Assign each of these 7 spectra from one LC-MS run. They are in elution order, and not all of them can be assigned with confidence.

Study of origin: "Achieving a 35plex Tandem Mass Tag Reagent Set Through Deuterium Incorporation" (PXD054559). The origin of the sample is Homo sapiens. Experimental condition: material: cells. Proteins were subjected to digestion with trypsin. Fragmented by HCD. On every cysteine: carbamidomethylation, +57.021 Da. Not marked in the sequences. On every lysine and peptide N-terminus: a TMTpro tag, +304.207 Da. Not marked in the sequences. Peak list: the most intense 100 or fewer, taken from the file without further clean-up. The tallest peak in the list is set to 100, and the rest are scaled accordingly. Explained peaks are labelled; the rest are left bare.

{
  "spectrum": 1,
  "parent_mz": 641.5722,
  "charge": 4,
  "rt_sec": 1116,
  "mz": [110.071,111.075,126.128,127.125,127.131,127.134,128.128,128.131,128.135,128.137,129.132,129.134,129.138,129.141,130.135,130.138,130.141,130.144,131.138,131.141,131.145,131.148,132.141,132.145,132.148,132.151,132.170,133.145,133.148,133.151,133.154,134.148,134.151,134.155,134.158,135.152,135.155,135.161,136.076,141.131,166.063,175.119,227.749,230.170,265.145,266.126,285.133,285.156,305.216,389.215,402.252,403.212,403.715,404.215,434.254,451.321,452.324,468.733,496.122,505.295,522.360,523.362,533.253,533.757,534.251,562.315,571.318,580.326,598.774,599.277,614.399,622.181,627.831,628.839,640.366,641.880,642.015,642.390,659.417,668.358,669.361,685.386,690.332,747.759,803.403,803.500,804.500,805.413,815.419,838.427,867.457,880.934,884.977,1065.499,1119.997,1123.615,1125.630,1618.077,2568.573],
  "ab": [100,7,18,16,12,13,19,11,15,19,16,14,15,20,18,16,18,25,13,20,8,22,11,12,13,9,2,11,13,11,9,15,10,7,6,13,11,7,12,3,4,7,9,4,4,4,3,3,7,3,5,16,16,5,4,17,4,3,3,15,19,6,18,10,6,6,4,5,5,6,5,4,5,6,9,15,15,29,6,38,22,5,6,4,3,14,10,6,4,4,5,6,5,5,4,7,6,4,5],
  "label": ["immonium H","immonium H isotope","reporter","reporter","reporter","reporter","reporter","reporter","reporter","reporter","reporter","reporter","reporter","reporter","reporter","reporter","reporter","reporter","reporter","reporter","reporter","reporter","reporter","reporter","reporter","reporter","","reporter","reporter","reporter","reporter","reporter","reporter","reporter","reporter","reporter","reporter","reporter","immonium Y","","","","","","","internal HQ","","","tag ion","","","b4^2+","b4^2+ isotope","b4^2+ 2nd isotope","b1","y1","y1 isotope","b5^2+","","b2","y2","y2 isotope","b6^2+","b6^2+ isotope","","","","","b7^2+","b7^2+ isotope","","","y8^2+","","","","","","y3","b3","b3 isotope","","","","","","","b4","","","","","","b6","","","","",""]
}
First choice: EAYHMEMISHQENHAK - high, 99%
Chemical formula: C98[13C]14H173N27[15N]4O33S2 | Cleavages seen: 11 of 15 | Protein's organism: Homo sapiens | Order not shown by the fragments: S9-N13

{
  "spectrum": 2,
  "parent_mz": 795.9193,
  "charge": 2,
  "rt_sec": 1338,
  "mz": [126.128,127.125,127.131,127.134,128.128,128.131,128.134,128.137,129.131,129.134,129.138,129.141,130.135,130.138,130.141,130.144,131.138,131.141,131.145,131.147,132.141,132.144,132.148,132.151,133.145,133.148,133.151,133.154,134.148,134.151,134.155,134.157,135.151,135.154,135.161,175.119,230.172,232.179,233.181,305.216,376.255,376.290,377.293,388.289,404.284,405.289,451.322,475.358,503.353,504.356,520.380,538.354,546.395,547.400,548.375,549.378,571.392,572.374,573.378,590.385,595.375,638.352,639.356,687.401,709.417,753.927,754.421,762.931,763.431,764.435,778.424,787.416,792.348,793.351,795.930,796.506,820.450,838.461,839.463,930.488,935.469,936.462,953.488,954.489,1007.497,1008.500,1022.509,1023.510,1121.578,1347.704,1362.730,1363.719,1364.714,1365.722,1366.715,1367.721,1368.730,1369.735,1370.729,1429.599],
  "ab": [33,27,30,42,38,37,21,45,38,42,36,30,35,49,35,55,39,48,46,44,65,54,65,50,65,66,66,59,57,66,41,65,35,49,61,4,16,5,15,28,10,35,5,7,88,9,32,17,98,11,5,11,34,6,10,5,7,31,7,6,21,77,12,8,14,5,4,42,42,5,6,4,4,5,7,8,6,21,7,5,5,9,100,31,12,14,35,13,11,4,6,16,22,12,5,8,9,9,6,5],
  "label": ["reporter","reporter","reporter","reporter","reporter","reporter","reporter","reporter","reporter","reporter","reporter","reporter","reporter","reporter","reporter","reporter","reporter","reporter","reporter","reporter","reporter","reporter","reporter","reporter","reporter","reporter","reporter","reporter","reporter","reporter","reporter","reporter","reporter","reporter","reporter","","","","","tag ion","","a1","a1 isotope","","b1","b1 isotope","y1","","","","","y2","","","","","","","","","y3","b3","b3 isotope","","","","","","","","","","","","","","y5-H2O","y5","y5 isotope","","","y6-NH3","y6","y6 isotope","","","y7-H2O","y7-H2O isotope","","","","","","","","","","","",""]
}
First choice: VM[Oxidation]SDDQGSK - low, 50%

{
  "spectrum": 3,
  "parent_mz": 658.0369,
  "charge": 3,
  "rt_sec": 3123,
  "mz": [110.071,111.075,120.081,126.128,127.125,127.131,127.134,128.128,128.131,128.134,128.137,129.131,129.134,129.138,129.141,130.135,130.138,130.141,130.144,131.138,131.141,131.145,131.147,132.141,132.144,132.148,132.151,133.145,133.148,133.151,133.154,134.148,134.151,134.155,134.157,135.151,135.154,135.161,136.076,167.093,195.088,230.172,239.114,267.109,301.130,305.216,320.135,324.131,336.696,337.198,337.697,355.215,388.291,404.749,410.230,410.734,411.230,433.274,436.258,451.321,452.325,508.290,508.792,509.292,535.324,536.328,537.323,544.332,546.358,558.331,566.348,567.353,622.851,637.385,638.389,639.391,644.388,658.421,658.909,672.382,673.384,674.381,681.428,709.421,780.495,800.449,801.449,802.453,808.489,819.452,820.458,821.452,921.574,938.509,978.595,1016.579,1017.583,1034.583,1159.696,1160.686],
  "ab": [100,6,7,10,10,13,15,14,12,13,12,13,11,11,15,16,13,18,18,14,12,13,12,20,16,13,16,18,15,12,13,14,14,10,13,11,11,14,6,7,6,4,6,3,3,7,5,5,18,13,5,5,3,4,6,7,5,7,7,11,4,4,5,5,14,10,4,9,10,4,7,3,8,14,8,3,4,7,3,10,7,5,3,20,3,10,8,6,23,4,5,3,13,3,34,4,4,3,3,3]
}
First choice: none found

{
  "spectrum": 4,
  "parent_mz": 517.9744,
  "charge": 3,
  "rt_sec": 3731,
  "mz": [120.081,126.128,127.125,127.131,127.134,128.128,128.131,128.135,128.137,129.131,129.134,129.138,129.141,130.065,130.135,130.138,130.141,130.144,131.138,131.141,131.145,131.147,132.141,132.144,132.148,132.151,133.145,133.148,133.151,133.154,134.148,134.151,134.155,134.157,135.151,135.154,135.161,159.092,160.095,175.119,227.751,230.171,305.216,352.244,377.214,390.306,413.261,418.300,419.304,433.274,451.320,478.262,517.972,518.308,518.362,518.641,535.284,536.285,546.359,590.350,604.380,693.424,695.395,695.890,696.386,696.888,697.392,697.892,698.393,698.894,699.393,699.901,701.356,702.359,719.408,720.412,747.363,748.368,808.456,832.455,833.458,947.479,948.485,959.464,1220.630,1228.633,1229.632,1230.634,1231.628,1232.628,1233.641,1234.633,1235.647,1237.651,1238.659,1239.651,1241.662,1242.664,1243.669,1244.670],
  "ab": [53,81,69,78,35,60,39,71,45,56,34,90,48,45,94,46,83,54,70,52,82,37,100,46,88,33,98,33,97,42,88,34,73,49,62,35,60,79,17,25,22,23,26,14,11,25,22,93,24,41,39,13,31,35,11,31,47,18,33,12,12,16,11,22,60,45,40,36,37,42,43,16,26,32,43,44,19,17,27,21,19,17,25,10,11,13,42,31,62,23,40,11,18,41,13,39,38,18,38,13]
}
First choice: unknown

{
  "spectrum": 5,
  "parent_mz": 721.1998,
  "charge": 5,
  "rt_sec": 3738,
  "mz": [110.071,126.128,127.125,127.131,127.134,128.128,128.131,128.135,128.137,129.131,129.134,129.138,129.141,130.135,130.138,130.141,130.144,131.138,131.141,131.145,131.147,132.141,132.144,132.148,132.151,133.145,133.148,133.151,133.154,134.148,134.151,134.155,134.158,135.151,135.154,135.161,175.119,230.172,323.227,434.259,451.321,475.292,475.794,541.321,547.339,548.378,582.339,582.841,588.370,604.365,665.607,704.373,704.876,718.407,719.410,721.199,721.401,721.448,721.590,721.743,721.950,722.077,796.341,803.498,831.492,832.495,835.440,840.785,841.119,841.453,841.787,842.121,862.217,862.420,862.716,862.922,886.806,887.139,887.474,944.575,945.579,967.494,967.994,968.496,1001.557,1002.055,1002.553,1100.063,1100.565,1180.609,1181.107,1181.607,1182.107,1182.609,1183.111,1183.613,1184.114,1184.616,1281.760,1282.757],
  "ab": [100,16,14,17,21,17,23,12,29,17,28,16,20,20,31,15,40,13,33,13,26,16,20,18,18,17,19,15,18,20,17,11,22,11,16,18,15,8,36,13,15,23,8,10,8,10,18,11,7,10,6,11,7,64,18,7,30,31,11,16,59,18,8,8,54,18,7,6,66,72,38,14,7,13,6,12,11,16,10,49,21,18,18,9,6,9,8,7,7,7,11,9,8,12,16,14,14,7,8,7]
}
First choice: no reliable match

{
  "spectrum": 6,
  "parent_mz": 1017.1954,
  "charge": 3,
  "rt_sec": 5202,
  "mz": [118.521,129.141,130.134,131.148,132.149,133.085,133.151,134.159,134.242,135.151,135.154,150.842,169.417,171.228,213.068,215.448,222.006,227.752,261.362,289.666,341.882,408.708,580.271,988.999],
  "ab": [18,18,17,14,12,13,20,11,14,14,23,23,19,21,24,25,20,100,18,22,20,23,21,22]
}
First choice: unassigned

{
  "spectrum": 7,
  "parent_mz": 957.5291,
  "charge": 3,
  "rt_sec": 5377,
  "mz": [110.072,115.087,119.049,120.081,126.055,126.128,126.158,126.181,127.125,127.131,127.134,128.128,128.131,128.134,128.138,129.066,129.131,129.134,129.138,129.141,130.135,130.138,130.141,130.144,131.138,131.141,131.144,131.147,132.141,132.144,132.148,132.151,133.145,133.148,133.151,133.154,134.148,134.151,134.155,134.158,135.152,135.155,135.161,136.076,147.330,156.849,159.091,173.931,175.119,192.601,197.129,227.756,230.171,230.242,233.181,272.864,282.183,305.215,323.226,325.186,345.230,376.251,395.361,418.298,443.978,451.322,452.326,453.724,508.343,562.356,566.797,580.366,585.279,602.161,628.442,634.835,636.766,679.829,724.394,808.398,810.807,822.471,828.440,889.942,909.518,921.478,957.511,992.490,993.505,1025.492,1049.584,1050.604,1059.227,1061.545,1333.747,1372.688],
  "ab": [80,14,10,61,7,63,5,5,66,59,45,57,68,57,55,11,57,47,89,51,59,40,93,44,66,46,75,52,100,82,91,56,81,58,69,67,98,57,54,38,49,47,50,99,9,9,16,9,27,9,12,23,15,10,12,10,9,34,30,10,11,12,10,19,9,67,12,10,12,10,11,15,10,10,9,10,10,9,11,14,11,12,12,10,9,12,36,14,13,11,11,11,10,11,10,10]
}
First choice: none found